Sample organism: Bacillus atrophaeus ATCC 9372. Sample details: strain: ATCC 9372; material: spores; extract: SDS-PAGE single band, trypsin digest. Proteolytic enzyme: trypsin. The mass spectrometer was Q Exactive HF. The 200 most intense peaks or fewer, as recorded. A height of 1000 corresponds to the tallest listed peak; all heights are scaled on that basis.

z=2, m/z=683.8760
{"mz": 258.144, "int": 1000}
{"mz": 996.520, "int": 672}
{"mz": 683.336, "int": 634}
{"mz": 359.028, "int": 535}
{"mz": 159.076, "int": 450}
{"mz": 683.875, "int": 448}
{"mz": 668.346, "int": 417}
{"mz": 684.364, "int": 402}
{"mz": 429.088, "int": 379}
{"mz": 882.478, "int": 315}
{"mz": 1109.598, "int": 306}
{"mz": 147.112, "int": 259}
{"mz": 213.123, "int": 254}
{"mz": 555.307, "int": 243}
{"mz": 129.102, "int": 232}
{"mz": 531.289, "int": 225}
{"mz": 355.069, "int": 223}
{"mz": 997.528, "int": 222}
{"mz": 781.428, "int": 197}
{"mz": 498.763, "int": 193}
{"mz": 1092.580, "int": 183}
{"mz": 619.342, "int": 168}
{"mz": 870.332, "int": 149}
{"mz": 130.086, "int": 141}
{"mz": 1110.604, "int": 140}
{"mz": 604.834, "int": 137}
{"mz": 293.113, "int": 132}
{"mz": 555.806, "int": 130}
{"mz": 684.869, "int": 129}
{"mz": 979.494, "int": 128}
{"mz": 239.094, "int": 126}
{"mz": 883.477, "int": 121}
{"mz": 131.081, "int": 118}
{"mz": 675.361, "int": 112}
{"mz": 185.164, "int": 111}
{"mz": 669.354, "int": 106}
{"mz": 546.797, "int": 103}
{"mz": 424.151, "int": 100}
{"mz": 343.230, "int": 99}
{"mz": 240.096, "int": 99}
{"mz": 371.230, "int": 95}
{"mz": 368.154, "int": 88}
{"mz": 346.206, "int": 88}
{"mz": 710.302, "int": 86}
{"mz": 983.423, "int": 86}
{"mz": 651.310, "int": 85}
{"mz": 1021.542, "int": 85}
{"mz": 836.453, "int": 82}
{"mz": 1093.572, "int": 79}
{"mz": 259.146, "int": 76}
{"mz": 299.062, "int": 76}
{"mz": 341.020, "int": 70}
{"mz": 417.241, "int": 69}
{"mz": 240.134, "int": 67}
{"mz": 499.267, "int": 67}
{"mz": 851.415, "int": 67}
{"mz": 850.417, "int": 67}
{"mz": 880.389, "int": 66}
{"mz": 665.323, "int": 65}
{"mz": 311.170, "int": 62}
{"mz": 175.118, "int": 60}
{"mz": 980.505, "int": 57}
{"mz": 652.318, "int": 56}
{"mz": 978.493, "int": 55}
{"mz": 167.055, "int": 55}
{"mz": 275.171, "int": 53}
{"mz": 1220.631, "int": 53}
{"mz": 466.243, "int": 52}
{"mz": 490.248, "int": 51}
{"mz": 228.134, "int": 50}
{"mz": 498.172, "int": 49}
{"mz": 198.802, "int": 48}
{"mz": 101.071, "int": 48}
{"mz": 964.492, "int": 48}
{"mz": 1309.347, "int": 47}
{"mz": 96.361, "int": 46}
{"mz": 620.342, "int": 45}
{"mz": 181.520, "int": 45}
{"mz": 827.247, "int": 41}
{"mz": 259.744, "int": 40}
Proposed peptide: SAVINTLHNAAQK
Confidence: secure
Modified residues: none
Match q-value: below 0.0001
Protein: tRNA N6-adenosine threonylcarbamoyltransferase (tsaD, A0ABM5LT82)
Taxon: Bacillus atrophaeus
Stretches of unproven order: S1-A2
Matched peaks:
101.071,imm Q
129.102,y1-H2O
130.086,y1-NH3
131.081,a2
147.112,y1
159.076,b2
228.134,internal-IN
240.134,b3-H2O
258.144,b3
259.146,b3 iso1
275.171,y2
343.230,a4
346.206,y3
371.230,b4
417.241,y4
466.243,internal-NTLH
490.248,y9-NH3++
498.763,y9++
499.267,y9++ iso1
531.289,y5
546.797,b11++
555.307,y10++
555.806,y10++ iso1
604.834,y11++
651.310,y6-NH3
652.318,y6-NH3 iso1
668.346,y6
669.354,y6 iso1
675.361,precursor-NH3++
683.875,precursor++
781.428,y7
836.453,b8
882.478,y8
883.477,y8 iso1
979.494,y9-NH3
980.505,y9-NH3 iso1
996.520,y9
997.528,y9 iso1
1021.542,b10
1092.580,b11
1109.598,y10
1110.604,y10 iso1
1220.631,b12